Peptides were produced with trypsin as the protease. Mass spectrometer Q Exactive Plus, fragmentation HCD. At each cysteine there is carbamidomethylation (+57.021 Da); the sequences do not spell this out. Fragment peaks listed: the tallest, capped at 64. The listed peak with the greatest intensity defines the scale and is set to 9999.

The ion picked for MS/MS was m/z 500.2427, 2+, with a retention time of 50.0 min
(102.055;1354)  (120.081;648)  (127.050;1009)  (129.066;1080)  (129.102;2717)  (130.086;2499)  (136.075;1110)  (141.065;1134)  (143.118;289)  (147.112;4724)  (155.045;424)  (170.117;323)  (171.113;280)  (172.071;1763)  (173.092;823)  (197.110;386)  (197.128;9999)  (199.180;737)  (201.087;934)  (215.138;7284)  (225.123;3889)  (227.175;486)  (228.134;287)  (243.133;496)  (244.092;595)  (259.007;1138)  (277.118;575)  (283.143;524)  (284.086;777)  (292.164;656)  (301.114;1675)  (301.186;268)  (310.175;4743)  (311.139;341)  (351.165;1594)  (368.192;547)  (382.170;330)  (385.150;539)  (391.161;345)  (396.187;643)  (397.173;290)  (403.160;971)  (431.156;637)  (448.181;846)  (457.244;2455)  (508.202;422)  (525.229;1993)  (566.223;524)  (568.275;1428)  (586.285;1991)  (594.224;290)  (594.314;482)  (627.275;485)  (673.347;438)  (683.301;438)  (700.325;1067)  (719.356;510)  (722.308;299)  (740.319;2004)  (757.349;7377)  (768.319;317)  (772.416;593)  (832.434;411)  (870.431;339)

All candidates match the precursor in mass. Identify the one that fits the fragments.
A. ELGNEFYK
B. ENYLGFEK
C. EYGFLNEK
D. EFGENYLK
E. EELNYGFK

Best fit: A

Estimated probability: 0.99
Assignments: 102.055 (a1) | 120.081 (imm(F)) | 129.102 (y1-H2O) | 130.086 (y1-NH3) | 136.075 (imm(Y)) | 143.118 (internal LG-CO) | 147.112 (y1) | 171.113 (internal LG) | 172.071 (internal GN) | 215.138 (a2) | 225.123 (b2-H2O) | 243.133 (b2) | 244.092 (internal NE) | 277.118 (internal EF) | 283.143 (internal FY-CO) | 292.164 (y2-H2O) | 301.114 (internal GNE) | 310.175 (y2) | 311.139 (internal FY) | 391.161 (internal NEF) | 396.187 (b4-H2O) | 397.173 (b4-NH3) | 448.181 (internal GNEF) | 457.244 (y3) | 525.229 (b5-H2O) | 568.275 (y4-H2O) | 586.285 (y4) | 683.301 (y5-NH3) | 700.325 (y5) | 740.319 (y6-NH3) | 757.349 (y6) | 870.431 (y7)